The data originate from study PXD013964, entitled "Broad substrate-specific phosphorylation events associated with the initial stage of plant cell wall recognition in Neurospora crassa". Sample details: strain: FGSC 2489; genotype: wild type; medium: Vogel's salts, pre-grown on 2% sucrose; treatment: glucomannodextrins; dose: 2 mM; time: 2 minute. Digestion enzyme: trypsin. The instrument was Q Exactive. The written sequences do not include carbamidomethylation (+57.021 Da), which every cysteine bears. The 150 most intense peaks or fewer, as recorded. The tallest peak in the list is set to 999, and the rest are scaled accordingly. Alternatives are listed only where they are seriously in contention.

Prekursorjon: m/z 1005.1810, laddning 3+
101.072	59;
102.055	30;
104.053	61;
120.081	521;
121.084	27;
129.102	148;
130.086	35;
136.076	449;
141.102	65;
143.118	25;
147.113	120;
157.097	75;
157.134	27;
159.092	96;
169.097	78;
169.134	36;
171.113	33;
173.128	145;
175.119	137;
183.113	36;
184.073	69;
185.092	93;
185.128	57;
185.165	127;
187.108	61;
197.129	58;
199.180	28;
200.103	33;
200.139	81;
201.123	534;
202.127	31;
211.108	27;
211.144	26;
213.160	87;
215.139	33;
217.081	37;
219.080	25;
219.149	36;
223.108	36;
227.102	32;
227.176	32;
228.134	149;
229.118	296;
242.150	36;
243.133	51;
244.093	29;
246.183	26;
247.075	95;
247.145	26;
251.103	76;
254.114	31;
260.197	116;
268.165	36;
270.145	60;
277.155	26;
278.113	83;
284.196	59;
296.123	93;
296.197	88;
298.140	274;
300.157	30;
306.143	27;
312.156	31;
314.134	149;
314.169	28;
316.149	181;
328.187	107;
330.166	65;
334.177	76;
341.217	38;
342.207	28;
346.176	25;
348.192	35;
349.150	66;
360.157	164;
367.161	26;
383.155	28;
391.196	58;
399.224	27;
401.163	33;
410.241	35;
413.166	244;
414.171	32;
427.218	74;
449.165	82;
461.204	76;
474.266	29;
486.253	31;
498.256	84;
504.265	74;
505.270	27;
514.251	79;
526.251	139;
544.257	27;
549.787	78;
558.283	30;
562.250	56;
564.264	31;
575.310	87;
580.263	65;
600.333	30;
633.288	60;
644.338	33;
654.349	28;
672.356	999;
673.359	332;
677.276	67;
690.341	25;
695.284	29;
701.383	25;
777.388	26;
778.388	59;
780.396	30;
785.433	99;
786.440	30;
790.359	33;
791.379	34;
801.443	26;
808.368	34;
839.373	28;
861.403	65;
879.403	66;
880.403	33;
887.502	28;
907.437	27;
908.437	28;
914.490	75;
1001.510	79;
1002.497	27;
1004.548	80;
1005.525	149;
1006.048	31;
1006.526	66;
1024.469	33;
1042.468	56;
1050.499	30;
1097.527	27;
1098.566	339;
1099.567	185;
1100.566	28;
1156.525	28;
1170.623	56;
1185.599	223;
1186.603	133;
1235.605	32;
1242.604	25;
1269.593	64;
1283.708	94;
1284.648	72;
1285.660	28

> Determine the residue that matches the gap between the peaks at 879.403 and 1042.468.
The gap equals 163.065 and corresponds to tyrosine (Y), which has a residue mass of 163.063.

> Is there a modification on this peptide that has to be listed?
Negative.

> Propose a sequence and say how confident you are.
1. DLSYTDLAYNIISLFVSPSEIPAEDLK - near certain, 99%

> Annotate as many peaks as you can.
ion	m/z
immonium E	102.055
immonium F	120.081
immonium F iso1	121.084
y1-H2O	129.102
y1-NH3	130.086
immonium Y	136.076
internal PA-CO	141.102
y1	147.113
internal SP-CO	157.097
internal LA-CO	157.134
internal PA	169.097
internal SP	185.092
internal LA	185.128
internal VS	187.108
internal II-CO	199.180
internal NI-CO	200.139
a2	201.123
a2 iso1	202.127
b2-H2O	211.108
internal IP	211.144
internal EI-CO	215.139
internal TD	217.081
internal FV-CO	219.149
internal SY-CO	223.108
internal II	227.176
internal NI	228.134
b2	229.118
internal EI	243.133
internal FV	247.145
internal SY	251.103
y2	260.197
internal YN	278.113
internal PSE-H2O	296.123
b3-H2O	298.140
internal DLA	300.157
internal TDL-H2O	312.156
internal PSE	314.134
b3	316.149
internal TDL	330.166
internal FVS	334.177
internal NII	341.217
internal LAY	348.192
internal AYN	349.150
internal YNI	391.196
internal SPSE	401.163
internal PAED	413.166
internal PAED iso1	414.171
internal PSEI	427.218
b4-H2O	461.204
y4-H2O	486.253
y4	504.265
y4 iso1	505.270
internal PAEDL	526.251
y10^2	549.787
y5-NH3	558.283
b5-H2O	562.250
y5	575.310
b5	580.263
y6-H2O	654.349
y6	672.356
y6 iso1	673.359
b6-H2O	677.276
b6	695.284
y7	785.433
y7 iso1	786.440
b7-H2O	790.359
b7	808.368
b8-H2O	861.403
b8	879.403
b8 iso1	880.403
y8	914.490
y9	1001.510
b9-H2O	1024.469
b9	1042.468
y10	1098.566
y10 iso1	1099.567
y10 iso2	1100.566
b10	1156.525
y11	1185.599
y11 iso1	1186.603
b11	1269.593
y12	1284.648
y12 iso1	1285.660

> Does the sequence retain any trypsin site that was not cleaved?
Missed sites: 0.

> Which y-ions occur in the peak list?
y1, y2, y4, y5, y6, y7, y8, y9, y10, y11 and y12.

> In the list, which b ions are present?
b2, b3, b5, b6, b7, b8, b9, b10 and b11.